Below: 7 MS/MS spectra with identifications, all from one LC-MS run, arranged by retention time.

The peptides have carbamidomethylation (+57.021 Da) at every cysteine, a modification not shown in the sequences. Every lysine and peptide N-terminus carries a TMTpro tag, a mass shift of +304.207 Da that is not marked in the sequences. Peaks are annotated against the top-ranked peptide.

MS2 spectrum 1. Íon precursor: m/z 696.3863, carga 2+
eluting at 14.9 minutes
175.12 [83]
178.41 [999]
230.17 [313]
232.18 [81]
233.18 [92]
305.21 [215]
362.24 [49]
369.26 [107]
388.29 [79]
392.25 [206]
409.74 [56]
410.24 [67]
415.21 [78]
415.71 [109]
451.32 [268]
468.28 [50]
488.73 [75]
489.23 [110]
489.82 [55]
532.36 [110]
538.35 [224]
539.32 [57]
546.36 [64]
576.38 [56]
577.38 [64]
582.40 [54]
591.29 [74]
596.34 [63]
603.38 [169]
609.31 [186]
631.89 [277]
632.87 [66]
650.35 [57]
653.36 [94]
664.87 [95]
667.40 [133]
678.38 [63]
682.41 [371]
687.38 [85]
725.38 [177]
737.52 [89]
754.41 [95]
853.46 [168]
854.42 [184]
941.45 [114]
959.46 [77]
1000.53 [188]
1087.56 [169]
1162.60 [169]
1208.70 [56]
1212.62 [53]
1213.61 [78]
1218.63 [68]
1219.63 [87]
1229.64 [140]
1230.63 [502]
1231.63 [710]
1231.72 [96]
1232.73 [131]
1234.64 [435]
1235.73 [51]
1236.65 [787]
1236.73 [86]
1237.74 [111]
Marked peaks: y1 +K at 451.32 | y2 +S at 538.35 | y3 +E at 667.40 | y5 +GE at 853.46 | y6 +F at 1000.53 | b1 +S at 392.25 | b2 +F at 539.32 | b3 +G at 596.34 | b4 +E at 725.38 | b5 +E at 854.42 | b6 +S at 941.45 | precursor-H2O^2+ at 687.38 | tag ion at 305.21
Leading candidate: SFGEESK, almost certain
Error: -0.6 ppm
Protein match: A-kinase anchor protein 9 (AKAP9, Q99996)
Species: Homo sapiens

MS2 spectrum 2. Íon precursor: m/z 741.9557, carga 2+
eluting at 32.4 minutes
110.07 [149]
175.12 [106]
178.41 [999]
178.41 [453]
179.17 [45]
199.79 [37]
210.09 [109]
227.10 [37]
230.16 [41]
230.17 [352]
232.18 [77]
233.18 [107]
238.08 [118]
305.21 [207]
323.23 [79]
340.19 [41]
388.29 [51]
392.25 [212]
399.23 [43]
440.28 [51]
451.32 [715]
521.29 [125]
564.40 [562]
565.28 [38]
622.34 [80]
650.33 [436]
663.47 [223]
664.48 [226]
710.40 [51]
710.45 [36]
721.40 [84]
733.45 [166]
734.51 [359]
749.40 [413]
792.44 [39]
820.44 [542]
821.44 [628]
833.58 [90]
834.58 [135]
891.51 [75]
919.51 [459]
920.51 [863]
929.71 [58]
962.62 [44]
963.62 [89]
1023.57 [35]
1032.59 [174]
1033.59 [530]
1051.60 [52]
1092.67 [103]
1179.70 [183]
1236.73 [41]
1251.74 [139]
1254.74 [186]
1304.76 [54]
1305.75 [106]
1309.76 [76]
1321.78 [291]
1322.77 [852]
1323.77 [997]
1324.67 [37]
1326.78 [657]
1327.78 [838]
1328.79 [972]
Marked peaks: y1 +K at 451.32 | y2 +L at 564.40 | y3 +V at 663.47 | y4 +A at 734.51 | y5 +V at 833.58 | y6 +E at 962.62 | b1 +S at 392.25 | b2 +E at 521.29 | b3 +E at 650.33 | b4 +V at 749.40 | b5 +A at 820.44 | b6 +V at 919.51 | b7 +L at 1032.59 | a3 at 622.34 | a4 at 721.40 | a5 at 792.44 | a6 at 891.51 | tag ion at 305.21
Leading candidate: SEEVAVLK, almost certain
Error: +1.2 ppm
Protein match: Cyclin-H (CCNH, P51946)
Species: Homo sapiens

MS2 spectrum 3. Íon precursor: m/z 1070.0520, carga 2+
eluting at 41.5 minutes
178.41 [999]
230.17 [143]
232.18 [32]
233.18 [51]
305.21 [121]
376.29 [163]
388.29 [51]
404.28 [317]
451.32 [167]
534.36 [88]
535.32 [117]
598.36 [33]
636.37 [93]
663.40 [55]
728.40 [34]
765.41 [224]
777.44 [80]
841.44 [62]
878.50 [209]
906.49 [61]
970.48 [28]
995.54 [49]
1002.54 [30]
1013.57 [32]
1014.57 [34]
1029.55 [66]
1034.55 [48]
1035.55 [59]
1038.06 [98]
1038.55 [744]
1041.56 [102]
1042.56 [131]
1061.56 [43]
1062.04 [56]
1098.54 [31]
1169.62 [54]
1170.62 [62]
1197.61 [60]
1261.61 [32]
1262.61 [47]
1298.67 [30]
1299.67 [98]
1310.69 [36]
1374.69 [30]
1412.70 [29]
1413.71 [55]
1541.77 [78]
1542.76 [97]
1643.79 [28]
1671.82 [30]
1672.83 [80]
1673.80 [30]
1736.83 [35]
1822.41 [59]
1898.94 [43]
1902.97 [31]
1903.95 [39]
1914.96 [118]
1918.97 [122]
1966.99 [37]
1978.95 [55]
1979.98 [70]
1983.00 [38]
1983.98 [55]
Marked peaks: y1 +K at 451.32 | y2 +M(ox) at 598.36 | y4 +NE at 841.44 | y5 +E at 970.48 | y6 +Q at 1098.54 | y7 +Y at 1261.61 | y8 +L at 1374.69 | b1 +V at 404.28 | b2 +M at 535.32 | b3 +T at 636.37 | b4 +E at 765.41 | b5 +L at 878.50 | b6 +Y at 1041.56 | b7 +Q at 1169.62 | b8 +E at 1298.67 | b9 +N at 1412.70 | y2-CH4SO at 534.36 | y3-CH4SO at 663.40 | y4-CH4SO at 777.44 | y5-CH4SO at 906.49 | y6-CH4SO at 1034.55 | y7-CH4SO at 1197.61 | y8-CH4SO at 1310.69 | y11-CH4SO at 1671.82 | a1 at 376.29 | a6 at 1013.57 | precursor-CH4SO^2+ at 1038.06 | tag ion at 305.21 | a6 iso1 at 1014.57 | y6-CH4SO iso1 at 1035.55 | b6 iso1 at 1042.56 | b7 iso1 at 1170.62 | y7 iso1 at 1262.61
Leading candidate: VMTELYQENEM(ox)K, almost certain
Error: +0.5 ppm

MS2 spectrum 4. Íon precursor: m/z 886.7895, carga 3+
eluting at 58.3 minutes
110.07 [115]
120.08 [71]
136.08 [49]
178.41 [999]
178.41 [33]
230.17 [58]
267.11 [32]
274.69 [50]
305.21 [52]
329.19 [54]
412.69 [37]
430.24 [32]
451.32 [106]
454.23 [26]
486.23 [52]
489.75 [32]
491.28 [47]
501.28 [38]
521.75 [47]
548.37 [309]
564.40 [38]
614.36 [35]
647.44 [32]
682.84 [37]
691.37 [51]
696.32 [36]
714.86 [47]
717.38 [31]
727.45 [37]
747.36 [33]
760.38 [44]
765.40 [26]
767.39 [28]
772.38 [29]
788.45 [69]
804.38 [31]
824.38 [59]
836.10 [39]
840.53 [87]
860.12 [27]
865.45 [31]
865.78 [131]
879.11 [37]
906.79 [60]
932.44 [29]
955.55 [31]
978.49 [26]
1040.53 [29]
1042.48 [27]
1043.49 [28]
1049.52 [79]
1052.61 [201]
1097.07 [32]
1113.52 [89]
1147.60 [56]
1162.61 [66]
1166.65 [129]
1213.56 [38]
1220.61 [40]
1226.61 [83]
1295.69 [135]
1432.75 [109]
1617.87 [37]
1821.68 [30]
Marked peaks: y3 +PGR at 329.19 | y4 +T at 430.24 | y5 +A at 501.28 | y6 +I at 614.36 | y7 +I at 727.45 | y8 +I at 840.53 | y9 +D at 955.55 | y10 +P at 1052.61 | y11 +N at 1166.65 | y12 +E at 1295.69 | y13 +H at 1432.75 | b3 +M(ox)ED at 696.32 | b4 +Q at 824.38 | b6 +FA at 1042.48 | b7 +A at 1113.52 | b8 +L at 1226.61 | b4-CH4SO at 760.38 | b6-CH4SO at 978.49 | b7-CH4SO at 1049.52 | b8-CH4SO at 1162.61 | imm. H at 110.07 | imm. F at 120.08 | tag ion at 305.21 | b6 iso1 at 1043.49
Leading candidate: M(ox)EDQFAALHENPDIIIATPGR, almost certain
Error: +0.9 ppm
Protein match: ATP-dependent RNA helicase DDX54 (DDX54, Q8TDD1)
Species: Homo sapiens

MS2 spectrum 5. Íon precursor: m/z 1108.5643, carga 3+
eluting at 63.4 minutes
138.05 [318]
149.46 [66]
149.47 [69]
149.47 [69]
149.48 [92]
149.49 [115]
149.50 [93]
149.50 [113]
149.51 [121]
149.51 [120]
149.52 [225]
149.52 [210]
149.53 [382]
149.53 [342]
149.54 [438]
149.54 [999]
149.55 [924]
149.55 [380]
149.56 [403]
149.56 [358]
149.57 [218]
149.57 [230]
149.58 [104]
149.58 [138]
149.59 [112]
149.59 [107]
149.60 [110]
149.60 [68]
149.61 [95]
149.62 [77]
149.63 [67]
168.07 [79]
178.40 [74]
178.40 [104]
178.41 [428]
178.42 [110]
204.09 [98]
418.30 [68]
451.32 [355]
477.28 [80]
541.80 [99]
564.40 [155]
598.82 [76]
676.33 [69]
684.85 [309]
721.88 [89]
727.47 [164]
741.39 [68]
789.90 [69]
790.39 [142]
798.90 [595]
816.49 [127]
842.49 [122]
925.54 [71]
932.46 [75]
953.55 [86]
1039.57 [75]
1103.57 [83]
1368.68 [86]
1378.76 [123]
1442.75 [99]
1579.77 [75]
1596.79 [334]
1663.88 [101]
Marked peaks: y1 +K at 451.32 | y2 +I at 564.40 | y3 +Y at 727.47 | y4 +D at 842.49 | y6 +NM(ox) at 1103.57 | y9 +PLE at 1442.75 | y9^2+ at 721.88 | b1 +L at 418.30 | b5 at 816.49 | b6 +H at 953.55 | b6^2+ at 477.28 | b7^2+ +E at 541.80 | b8^2+ +N at 598.82 | b10 +GD at 1368.68 | b10^2+ at 684.85 | b11^2+ +L at 741.39 | b12 +D at 1596.79 | b12^2+ at 798.90 | y5-CH4SO at 925.54 | y6-CH4SO at 1039.57 | y9-CH4SO at 1378.76 | y12-CH4SO at 1663.88 | b10-NH3^2+ at 676.33 | b12-NH3 at 1579.77 | b12-H2O^2+ at 789.90 | b12-NH3^2+ at 790.39 | b15-H2O^2+ at 932.46
Leading candidate: LLNGNHENGDLDPTSPLENM(ox)DYIK, almost certain
Error: +2.2 ppm
Protein match: Activating transcription factor 7-interacting protein 1 (ATF7IP, Q6VMQ6)
Species: Homo sapiens

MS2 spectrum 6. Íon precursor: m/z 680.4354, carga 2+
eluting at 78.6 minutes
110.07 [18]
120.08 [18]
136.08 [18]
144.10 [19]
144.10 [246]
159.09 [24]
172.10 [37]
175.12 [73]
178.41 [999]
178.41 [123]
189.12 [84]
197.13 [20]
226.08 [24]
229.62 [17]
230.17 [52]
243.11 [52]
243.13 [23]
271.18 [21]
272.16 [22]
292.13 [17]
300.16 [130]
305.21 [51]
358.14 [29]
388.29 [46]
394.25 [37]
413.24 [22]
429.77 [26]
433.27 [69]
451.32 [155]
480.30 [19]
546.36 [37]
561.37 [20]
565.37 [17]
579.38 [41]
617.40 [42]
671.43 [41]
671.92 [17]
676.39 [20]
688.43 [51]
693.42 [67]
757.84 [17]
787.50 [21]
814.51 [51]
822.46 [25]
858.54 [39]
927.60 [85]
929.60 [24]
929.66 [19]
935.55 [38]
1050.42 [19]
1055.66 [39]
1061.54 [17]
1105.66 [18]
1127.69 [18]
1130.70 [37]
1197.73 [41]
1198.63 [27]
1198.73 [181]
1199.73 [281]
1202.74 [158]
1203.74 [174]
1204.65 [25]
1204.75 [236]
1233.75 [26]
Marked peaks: y1 +R at 175.12 | y8 at 814.51 | y9 +L at 927.60 | b1 +Q at 433.27 | b2 +L at 546.36 | b3 +A at 617.40 | b4 +A at 688.43 | b5 +V at 787.50 | b6 +A at 858.54 | y2-NH3 at 271.18 | precursor-H2O^2+ at 671.43 | precursor-NH3^2+ at 671.92 | tag ion at 305.21
Leading candidate: QLAAVATLLR, highly likely
Error: -0.6 ppm
Protein match: E3 ubiquitin-protein ligase TRIM7 (TRIM7, Q9C029)
Species: Homo sapiens

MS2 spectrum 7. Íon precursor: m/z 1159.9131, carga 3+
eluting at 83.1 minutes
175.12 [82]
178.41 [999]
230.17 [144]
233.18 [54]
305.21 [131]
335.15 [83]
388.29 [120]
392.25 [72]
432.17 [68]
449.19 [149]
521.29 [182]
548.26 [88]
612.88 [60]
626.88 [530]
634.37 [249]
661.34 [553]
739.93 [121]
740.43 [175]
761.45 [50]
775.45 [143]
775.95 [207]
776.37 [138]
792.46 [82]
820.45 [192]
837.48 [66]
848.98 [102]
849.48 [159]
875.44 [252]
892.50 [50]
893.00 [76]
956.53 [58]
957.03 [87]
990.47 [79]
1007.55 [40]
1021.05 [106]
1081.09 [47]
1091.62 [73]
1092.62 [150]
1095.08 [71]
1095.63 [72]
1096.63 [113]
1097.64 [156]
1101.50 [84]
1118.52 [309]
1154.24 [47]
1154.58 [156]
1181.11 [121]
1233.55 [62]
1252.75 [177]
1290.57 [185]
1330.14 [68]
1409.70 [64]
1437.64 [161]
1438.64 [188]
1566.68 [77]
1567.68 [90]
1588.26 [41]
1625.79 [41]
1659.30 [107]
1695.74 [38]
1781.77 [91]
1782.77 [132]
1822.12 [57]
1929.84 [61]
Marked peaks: y1 +R at 175.12 | y2 +C at 335.15 | y3 +N at 449.19 | y4 +V at 548.26 | y5 +L at 661.34 | y6 +D at 776.37 | y7 +V at 875.44 | y8 +D at 990.47 | y9 +Q at 1118.52 | y10 +D at 1233.55 | y11 +G at 1290.57 | y12 +F at 1437.64 | y13 +E at 1566.68 | y15 +SQ at 1781.77 | b1 +S at 392.25 | b2 +E at 521.29 | b3 +L at 634.37 | b4 +W at 820.45 | b5 +K at 1252.75 | b5^2+ at 626.88 | b7^2+ +PE at 739.93 | b8^2+ +A at 775.45 | b9^2+ +F at 848.98 | b10^2+ +S at 892.50 | b11^2+ +Q at 956.53 | b12^2+ +E at 1021.05 | y3-NH3 at 432.17 | y9-NH3 at 1101.50 | a4 at 792.46 | precursor-NH3^3+ at 1154.24 | tag ion at 305.21 | b7^2+ iso1 at 740.43 | b8^2+ iso1 at 775.95 | b9^2+ iso1 at 849.48 | b10^2+ iso1 at 893.00 | b11^2+ iso1 at 957.03 | precursor-NH3^3+ iso1 at 1154.58 | y12 iso1 at 1438.64 | y13 iso1 at 1567.68 | y15 iso1 at 1782.77
Leading candidate: SELWKPEAFSQEFGDQDVDLVNCR, almost certain
Error: +0.2 ppm
Protein match: Lysine-specific demethylase 3B (KDM3B, Q7LBC6)
Species: Homo sapiens

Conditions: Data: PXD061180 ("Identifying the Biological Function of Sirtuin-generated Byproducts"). Material from Homo sapiens was analysed. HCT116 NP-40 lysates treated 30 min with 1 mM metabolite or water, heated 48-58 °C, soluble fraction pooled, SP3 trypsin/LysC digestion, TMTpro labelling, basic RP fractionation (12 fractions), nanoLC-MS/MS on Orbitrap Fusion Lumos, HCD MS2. Conditions of this sample: strain: HCT116; material: cell lysate; extract: soluble fraction after 48-58 °C heat gradient; multiplexed treatments: water control, O-acetyl-ADP-ribose, ADP-ribose, nicotinamide, NAD, AMP (1 mM each). Peptides were produced with trypsin as the protease. Fragmentation by HCD; spectra measured on Orbitrap Fusion Lumos.